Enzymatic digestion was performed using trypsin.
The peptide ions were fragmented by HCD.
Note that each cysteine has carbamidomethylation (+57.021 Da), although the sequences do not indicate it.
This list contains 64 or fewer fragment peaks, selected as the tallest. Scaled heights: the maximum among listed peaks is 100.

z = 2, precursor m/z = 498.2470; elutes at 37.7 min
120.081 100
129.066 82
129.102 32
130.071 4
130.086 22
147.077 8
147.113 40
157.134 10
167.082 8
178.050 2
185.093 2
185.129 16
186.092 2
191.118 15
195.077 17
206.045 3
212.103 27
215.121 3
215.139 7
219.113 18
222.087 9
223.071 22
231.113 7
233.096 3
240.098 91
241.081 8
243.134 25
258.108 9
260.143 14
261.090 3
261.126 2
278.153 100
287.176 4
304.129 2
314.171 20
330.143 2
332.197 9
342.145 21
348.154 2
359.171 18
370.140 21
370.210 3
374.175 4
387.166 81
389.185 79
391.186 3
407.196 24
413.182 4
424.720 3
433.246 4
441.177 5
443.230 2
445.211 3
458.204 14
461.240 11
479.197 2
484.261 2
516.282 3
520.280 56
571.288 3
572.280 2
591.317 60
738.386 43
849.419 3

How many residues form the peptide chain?
A total of 8 residues.

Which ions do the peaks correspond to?
120.081	imm. F
129.102	y1-H2O
130.086	y1-NH3
147.113	y1
157.134	int(AL-CO)
185.129	int(AL)
191.118	int(FA-CO)
215.139	int(LE-CO)
219.113	int(FA)
233.096	int(EM-CO)
240.098	b2-H2O
241.081	b2-NH3
243.134	int(LE)
258.108	b2
260.143	y2-H2O
261.090	int(EM)
261.126	y2-NH3
278.153	y2
314.171	int(ALE)
332.197	int(FAL)
374.175	int(LEM)
387.166	b3-H2O
389.185	y3-H2O
407.196	y3
424.720	y7-H2O^2+
445.211	int(ALEM)
458.204	b4-H2O
461.240	int(FALE)
520.280	y4
571.288	b5-H2O
591.317	y5
738.386	y6
849.419	y7-NH3

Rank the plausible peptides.
- EQFALEMK [secure]

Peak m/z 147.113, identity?
m/z 147.113 is labelled y1, which refers to the last residue (K), charge 1+.

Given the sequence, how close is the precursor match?
theoretical_mz=498.2470; error=+0.1 ppm.

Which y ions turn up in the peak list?
y1, y2, y3, y4, y5 and y6.